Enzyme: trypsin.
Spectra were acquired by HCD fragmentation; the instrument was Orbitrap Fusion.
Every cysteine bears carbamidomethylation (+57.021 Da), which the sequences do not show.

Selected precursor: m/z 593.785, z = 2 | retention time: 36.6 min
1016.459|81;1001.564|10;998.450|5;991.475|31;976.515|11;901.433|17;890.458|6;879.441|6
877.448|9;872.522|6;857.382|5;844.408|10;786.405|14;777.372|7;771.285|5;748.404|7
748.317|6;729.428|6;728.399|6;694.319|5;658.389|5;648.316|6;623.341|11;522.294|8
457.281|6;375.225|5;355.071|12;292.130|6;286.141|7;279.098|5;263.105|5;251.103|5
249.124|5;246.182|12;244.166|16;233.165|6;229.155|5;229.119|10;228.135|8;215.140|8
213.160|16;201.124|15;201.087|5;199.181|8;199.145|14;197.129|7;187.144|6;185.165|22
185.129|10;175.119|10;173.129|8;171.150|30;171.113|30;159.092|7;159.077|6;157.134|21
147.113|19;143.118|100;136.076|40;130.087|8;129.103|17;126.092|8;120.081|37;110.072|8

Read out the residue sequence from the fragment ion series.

Converting the precursor at m/z 593.785 (2+) to neutral mass gives 1185.555 Da.

y series, C-terminal residue first, counted from water plus a proton (19.018):
y1 147.113: +128.095 = K
y2 246.182: +99.069 = V
y3 375.225: +129.043 = E
y4 522.294: +147.069 = F
y5 623.341: +101.047 = T
y6 786.405: +163.064 = Y
y7 901.433: +115.028 = D
y8 1016.459: +115.026 = D
Subtract the last y ion from the whole peptide (MH+): 170.10 = a gap, perhaps A + V, or G + L/I

b ions: N-terminus first, starting mass one proton (1.007):
b2 171.113: +170.106 = a gap, perhaps A + V, or G + L/I
b3 286.141: +115.028 = D

These steps get as far as [gap 170.106]DDYTFEVK, leaving the gaps open.

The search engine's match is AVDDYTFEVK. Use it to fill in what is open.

- AV: calculated 170.106, observed 170.106
Its calculated mass is 1185.555 Da, and the precursor gives 1185.555.

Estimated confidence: firm, 99%
Peak assignments: 120.08 [imm. F], 129.10 [y1-H2O], 130.09 [y1-NH3], 136.08 [imm. Y], 143.12 [a2], 147.11 [y1], 171.11 [b2], 201.12 [int(EV-CO)], 229.12 [int(EV)], 229.16 [y2-NH3], 246.18 [y2], 249.12 [int(TF)], 251.10 [int(DY-CO)], 279.10 [int(DY)], 286.14 [b3], 375.23 [y3], 522.29 [y4], 623.34 [y5], 786.41 [y6], 901.43 [y7], 998.45 [y8-H2O], 1016.46 [y8]